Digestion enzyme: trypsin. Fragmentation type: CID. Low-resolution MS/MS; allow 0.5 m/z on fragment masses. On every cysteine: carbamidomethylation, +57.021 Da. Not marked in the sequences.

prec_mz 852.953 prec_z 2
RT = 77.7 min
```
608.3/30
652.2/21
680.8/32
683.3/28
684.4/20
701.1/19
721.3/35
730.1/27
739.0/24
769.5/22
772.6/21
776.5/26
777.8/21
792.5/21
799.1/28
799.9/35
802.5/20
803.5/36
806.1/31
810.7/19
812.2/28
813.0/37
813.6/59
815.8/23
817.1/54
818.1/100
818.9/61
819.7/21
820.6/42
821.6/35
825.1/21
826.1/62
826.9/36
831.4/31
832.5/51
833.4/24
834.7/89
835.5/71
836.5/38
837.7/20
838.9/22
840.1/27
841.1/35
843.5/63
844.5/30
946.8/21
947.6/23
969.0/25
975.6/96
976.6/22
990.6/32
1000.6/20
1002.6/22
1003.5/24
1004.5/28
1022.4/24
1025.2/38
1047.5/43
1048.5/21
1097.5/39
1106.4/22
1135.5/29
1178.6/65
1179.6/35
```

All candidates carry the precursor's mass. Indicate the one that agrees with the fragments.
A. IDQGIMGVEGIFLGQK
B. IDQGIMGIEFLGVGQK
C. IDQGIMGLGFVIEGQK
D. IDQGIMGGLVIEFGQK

D.

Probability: 0.99
Peak identities: 608.3 -> y5, 721.3 -> y6, 990.6 -> y9, 1047.5 -> y10, 1178.6 -> y11, 739.0 -> y14++, 1097.5 -> b11, 1048.5 -> y10 M+1, 1179.6 -> y11 M+1